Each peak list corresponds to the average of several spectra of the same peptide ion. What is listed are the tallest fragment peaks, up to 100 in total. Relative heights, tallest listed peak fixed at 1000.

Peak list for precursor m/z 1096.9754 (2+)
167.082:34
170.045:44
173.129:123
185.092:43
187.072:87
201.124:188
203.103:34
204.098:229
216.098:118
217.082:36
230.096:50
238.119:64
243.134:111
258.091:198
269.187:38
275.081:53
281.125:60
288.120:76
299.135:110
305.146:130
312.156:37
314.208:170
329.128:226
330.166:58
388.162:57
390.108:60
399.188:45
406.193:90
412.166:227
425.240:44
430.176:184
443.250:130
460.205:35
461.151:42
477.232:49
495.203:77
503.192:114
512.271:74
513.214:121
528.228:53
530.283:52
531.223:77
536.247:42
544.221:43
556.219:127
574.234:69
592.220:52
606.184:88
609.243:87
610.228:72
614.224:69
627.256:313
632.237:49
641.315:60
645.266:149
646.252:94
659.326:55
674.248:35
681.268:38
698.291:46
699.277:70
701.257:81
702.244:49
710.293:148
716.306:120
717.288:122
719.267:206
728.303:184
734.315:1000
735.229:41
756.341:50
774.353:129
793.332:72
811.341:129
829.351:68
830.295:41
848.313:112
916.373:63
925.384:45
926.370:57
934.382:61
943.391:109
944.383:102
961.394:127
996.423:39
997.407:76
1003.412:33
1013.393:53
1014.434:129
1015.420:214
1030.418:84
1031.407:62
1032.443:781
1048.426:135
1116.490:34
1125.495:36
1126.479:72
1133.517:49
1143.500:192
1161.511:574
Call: SLLESEDC(cam)NLPSNPC(cam)ATTNA
Estimated confidence: high, 99%
Mods: carbamidomethylation on C8 and carbamidomethylation on C15 | Intensity explained: 69% | Bonds covered: 14 of 19 | Source protein: Keratin, type I cuticular Ha1 (KRT31, Q15323) | Residues: 358-377 | Order not fixed by the main ion series: S1-L2, P11-N13, P14-C15, N19-A20
Assigned peaks: 167.082 [internal PS-H2O]; 173.129 [a2]; 185.092 [internal PS]; 187.072 [y2-NH3]; 201.124 [b2]; 203.103 [internal TT]; 204.098 [y2]; 216.098 [internal TN]; 217.082 [internal ES]; 230.096 [internal PC(cam)-CO]; 243.134 [internal LE]; 258.091 [internal PC(cam)]; 275.081 [internal C(cam)N]; 281.125 [internal PSN-H2O]; 288.120 [y3-NH3]; 299.135 [internal PSN]; 305.146 [y3]; 312.156 [internal LES-H2O]; 314.208 [b3]; 329.128 [internal PC(cam)A]; 330.166 [internal LES]; 388.162 [internal C(cam)NL]; 390.108 [internal DC(cam)N]; 406.193 [y4]; 425.240 [b4-H2O]; 430.176 [internal PC(cam)AT]; 443.250 [b4]; 460.205 [y5-NH3]; 461.151 [internal ESED]; 477.232 [y5]; 503.192 [internal DC(cam)NL]; 512.271 [b5-H2O]; 530.283 [b5]; 531.223 [internal PC(cam)ATT]; 556.219 [internal PSNPC(cam)]; 627.256 [internal PSNPC(cam)A]; 641.315 [b6-H2O]; 645.266 [internal PC(cam)ATTN]; 659.326 [b6]; 716.306 [y7-H2O]; 717.288 [y7-NH3]; 734.315 [y7]; 756.341 [b7-H2O]; 774.353 [b7]; 916.373 [b8-H2O]; 934.382 [b8]; 1014.434 [y10-H2O]; 1015.420 [y10-NH3]; 1030.418 [b9-H2O]; 1031.407 [b9-NH3]; 1032.443 [y10]; 1048.426 [b9]; 1133.517 [a10]; 1143.500 [b10-H2O]; 1161.511 [b10]

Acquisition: Sampled organism(s): Homo sapiens. Ion dissociation was performed by HCD.